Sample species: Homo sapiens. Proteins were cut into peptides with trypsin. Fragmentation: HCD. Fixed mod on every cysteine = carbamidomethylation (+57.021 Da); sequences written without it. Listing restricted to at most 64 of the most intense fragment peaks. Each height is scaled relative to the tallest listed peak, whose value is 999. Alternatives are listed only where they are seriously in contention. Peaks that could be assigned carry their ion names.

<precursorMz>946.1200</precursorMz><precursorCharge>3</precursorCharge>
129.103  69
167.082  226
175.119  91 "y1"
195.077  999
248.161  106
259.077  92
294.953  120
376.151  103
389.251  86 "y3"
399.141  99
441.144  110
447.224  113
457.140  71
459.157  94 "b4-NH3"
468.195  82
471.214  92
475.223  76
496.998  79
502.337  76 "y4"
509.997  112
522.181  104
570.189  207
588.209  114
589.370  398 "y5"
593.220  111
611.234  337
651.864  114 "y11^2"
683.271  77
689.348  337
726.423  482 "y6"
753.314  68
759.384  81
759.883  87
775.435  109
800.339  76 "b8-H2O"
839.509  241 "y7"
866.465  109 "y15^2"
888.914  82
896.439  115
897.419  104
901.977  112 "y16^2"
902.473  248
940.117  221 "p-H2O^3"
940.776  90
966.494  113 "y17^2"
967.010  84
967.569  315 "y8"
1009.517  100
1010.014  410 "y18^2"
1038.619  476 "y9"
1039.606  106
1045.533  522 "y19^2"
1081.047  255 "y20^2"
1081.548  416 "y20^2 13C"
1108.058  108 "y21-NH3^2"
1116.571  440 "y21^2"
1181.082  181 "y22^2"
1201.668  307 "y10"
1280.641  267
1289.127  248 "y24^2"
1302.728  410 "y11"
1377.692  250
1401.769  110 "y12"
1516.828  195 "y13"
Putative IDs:
* QMDTEAAASEASQDVTYAQLHSLTLR (firm, 99%)
Elemental formula: C118H190N34O45S
Precursor error: +1.3 ppm
Share of listed intensity explained: 54%
Bonds covered: 21 of 25
Protein match: Leukocyte immunoglobulin-like receptor subfamily B member 3 (LILRB3, O75022)
Protein positions: 579-604
Taxon: Homo sapiens
Stretches of unproven order: Q1-M2, D3-T4, S12-Q13, T24-L25